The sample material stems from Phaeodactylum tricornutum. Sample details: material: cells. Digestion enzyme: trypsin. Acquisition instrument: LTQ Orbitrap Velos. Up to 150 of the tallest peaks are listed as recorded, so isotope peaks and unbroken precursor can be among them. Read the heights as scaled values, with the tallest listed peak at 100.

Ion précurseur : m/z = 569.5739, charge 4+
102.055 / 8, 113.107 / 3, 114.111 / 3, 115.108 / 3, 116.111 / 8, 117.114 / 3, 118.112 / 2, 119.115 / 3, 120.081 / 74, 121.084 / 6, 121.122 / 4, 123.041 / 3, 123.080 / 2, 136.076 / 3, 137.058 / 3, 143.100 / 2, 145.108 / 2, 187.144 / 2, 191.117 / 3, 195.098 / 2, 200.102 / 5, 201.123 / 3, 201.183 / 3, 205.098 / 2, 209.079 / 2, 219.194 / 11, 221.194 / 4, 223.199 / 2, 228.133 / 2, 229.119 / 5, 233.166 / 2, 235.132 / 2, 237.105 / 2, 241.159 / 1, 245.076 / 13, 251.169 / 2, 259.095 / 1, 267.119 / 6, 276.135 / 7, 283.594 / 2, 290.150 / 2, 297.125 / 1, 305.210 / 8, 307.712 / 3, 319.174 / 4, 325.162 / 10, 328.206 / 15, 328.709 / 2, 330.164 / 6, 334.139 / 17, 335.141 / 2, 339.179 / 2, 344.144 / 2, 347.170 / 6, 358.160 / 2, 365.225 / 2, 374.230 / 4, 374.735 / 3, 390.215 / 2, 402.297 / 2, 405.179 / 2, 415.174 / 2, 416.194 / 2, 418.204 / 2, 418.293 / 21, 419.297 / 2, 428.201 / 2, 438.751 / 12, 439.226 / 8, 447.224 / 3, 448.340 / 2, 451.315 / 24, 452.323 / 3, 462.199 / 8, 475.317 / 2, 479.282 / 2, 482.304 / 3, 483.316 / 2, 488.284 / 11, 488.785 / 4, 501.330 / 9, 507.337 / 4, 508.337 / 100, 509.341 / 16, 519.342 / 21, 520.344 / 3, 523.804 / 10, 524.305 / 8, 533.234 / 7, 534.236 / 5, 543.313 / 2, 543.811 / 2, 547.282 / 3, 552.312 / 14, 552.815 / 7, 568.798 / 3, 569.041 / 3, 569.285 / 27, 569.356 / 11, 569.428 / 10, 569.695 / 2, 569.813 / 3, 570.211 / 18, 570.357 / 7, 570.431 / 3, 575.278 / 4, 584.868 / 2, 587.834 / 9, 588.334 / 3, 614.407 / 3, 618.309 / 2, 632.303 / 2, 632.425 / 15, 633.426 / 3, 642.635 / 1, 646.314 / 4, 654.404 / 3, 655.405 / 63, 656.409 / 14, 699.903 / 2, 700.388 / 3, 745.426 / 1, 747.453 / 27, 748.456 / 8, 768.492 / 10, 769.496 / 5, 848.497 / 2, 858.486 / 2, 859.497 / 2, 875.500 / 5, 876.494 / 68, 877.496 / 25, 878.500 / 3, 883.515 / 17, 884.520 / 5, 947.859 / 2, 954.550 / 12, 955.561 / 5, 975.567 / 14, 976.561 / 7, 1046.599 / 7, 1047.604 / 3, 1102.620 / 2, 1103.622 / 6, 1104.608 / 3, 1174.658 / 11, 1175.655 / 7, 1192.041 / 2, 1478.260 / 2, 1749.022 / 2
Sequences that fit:
  [iTRAQ8plex]-LTIDEVAGAFADLFGK[iTRAQ8plex]	high
Modified residues: an iTRAQ 8-plex tag on the N-terminus and an iTRAQ 8-plex tag on K16; Monoisotopic mass: 2274.2721 Da; Cleavages seen: 15 of 15; Protein match: NmrA-like domain-containing protein (PHATRDRAFT_50525, B7GED7); Location: 257-272
Marked peaks:
* 451.315 = y1
* 508.337 = y2
* 655.405 = y3
* 328.206 = y3++
* 768.492 = y4
* 883.515 = y5
* 954.550 = y6
* 700.388 = y11++
* 418.293 = b1
* 519.342 = b2
* 632.425 = b3
* 747.453 = b4
* 876.494 = b5
* 975.567 = b6
* 1046.599 = b7
* 1103.622 = b8
* 1174.658 = b9
* 501.330 = b2-H2O
* 858.486 = b5-H2O
* 848.497 = a5
* 200.102 = internal AGA
* 201.123 = internal ID-CO
* 205.098 = internal FG
* 228.133 = internal VAG
* 229.119 = internal ID
* 245.076 = internal DE
* 276.135 = internal GAF
* 290.150 = internal AFA
* 330.164 = internal TID
* 334.139 = internal FAD
* 344.144 = internal DEV
* 347.170 = internal AGAF
* 358.160 = internal IDE
* 447.224 = internal FADL
* 102.055 = imm E
* 305.210 = intact tag
* 113.107 = reporter ion
* 114.111 = reporter ion
* 115.108 = reporter ion
* 116.111 = reporter ion
* 117.114 = reporter ion
* 118.112 = reporter ion
* 119.115 = reporter ion
* 121.122 = reporter ion
* 328.709 = y3++ isotope
* 335.141 = internal FAD isotope
* 419.297 = b1 isotope
* 509.341 = y2 isotope
* 520.344 = b2 isotope
* 633.426 = b3 isotope
* 656.409 = y3 isotope
* 748.456 = b4 isotope
* 769.496 = y4 isotope
* 859.497 = b5-H2O isotope
* 877.496 = b5 isotope
* 878.500 = b5 2nd isotope
* 884.520 = y5 isotope
* 955.561 = y6 isotope
* 1047.604 = b7 isotope
* 1175.655 = b9 isotope